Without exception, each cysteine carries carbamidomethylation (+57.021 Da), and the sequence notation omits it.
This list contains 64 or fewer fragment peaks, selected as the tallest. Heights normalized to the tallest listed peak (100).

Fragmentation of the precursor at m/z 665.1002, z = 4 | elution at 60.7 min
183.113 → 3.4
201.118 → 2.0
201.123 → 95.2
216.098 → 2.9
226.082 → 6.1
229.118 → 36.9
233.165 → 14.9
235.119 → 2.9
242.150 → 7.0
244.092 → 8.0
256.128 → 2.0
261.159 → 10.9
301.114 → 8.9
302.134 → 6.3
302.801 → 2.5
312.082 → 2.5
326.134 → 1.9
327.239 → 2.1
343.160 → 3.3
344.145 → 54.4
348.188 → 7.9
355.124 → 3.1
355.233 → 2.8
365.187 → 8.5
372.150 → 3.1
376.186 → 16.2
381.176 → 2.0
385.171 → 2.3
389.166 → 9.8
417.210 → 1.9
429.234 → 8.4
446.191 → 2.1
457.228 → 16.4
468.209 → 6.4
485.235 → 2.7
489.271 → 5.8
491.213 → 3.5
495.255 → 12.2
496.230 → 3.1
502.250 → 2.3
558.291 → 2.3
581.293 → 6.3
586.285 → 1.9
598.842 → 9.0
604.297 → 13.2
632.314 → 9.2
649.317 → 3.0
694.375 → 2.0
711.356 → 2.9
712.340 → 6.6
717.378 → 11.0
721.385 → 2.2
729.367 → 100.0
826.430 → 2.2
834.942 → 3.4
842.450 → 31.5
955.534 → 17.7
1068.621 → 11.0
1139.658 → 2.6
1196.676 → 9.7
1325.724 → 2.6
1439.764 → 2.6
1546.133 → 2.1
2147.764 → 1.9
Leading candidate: DLDIFLSSVDINEGALLLPHFNSK
Conf.: 99%
Other possibilities: none
Precursor mass error: -1.2 ppm
Neutral mass: 2656.372 Da
Peak identities:
- a2, 201.123
- NE-CO internal, 216.098
- NE-H2O internal, 226.082
- b2, 229.118
- IF-CO internal, 233.165
- PH internal, 235.119
- GAL internal, 242.150
- NE internal, 244.092
- IF internal, 261.159
- NEG internal, 301.114
- SVD internal, 302.134
- b3-H2O, 326.134
- DIN internal, 343.160
- b3, 344.145
- y3, 348.188
- GALL internal, 355.233
- y6(2+), 365.187
- NEGA internal, 372.150
- DIF internal, 376.186
- SSVD internal, 389.166
- a4, 429.234
- b4, 457.228
- LDIF internal, 489.271
- y4, 495.255
- PHFN internal, 496.230
- b5-H2O, 586.285
- y11(2+), 598.842
- b5, 604.297
- y5, 632.314
- y6-H2O, 711.356
- y6-NH3, 712.340
- b6, 717.378
- y6, 729.367
- y7, 842.450
- y8, 955.534
- y9, 1068.621
- y10, 1139.658
- y11, 1196.676
- y12, 1325.724
- y13, 1439.764

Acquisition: The sample was taken from Glycine max. Proteins were proteolysed with trypsin. Instrument: Q Exactive; fragmentation: HCD.